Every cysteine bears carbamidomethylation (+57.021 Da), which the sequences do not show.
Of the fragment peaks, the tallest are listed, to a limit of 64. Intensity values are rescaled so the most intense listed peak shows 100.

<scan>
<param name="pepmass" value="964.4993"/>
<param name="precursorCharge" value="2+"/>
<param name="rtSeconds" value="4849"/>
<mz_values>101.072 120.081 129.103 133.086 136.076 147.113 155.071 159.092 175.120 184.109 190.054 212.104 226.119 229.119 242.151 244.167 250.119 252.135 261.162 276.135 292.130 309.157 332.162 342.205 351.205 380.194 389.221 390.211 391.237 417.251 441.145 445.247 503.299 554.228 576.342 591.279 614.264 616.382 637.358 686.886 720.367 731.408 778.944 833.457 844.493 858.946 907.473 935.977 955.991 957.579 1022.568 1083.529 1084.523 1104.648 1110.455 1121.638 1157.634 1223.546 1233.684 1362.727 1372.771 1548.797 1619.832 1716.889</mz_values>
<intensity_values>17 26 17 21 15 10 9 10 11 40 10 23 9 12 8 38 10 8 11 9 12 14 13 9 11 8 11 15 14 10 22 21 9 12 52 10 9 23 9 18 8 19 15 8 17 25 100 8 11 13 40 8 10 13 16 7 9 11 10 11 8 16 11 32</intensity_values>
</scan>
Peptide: unknown

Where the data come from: Digestion protease: trypsin. Data were collected with HCD fragmentation on Q Exactive.